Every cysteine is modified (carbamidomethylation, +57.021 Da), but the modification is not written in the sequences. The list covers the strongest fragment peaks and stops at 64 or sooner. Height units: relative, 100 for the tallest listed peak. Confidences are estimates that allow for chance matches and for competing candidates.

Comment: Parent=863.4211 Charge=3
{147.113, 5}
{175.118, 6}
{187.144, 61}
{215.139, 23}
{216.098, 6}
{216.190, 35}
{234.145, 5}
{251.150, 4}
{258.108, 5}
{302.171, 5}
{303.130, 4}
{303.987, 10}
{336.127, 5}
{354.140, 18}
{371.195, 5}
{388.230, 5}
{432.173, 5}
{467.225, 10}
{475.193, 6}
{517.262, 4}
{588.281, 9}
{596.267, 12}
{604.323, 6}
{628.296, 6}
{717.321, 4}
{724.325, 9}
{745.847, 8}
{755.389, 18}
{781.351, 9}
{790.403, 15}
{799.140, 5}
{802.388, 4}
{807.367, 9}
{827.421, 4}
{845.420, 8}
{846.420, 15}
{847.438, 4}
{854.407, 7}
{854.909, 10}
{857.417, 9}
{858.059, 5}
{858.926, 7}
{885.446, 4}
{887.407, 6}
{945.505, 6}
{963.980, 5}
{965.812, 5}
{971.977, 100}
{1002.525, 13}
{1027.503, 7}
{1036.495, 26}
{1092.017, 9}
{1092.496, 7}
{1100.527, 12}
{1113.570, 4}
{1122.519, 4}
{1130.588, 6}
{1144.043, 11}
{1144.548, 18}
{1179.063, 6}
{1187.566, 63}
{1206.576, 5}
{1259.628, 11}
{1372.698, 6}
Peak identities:
y1 175.118
a2 187.144
b2 215.139
internal SQ 216.098
internal QE 258.108
b3 302.171
internal SSQ 303.130
b4-H2O 371.195
internal SSQE 432.173
b5 517.262
b6-H2O 628.296
y14(2+) 745.847
y8 790.403
y15(2+) 802.388
precursor-H2O(3+) 857.417
y16(2+) 858.926
y18(2+) 971.977
y19-H2O(2+) 1027.503
y19(2+) 1036.495
b20(2+) 1092.017
y20(2+) 1100.527
y21(2+) 1144.043
y21(2+) isotope 1144.548
y22(2+) 1187.566
Match: TLSSQEPELLQDREGDVSTPSGSR, 90%
Modified residues: none; Calculated monoisotopic mass: 2587.2362 Da; Precursor error: +2.0 ppm; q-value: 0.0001; Protein match: Zinc finger and SCAN domain containing 5B (LOC790201, A0AAA9RZY9); Location: 234-257; Residues whose order the peaks leave open: T1-L2, P7-E8, Q11-D16, V17-P20, S21-S23

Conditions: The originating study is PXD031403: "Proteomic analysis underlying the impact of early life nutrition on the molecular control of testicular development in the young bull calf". The specimen is from Bos taurus. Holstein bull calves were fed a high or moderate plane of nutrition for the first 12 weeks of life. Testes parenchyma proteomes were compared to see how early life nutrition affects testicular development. Sample details: material: testes parenchyma. Cleaved with trypsin. MS/MS on Q Exactive, fragmentation by HCD.